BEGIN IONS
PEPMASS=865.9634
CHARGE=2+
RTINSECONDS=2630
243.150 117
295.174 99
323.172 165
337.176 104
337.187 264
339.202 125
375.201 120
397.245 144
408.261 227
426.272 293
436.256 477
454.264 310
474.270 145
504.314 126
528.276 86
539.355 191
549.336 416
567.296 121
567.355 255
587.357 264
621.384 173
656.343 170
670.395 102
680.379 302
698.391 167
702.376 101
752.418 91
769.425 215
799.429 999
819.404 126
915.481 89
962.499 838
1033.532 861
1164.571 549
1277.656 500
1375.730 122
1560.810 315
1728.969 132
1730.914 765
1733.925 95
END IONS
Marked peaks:
b4-H2O 337.187
y3 375.201
int PSVL 397.245
a5 426.272
b5-H2O 436.256
b5 454.264
y4 474.270
a6 539.355
b6-H2O 549.336
b6 567.355
y5 587.357
a7 670.395
b7-H2O 680.379
b7 698.391
y6 702.376
b8 769.425
y7 799.429
y8 962.499
y9 1033.532
y10 1164.571
y11 1277.656
y14 1560.810
precursor 1730.914
Candidate: LGPSVLMAYPDLVEAR
How sure: high, 99%
Theoretical neutral mass: 1729.9073 Da
Mass error: +2.9 ppm
Protein's organism: Caulobacter vibrioides
Order taken from the database: L1-G2, P3-V5, E14-R16

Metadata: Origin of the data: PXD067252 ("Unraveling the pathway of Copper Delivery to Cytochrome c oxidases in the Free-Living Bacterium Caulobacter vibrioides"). Biological source: Caulobacter vibrioides NA1000. The sample: strain: NA1000; material: whole cells. Proteins were digested with trypsin. The peptides were measured on timsTOF Pro.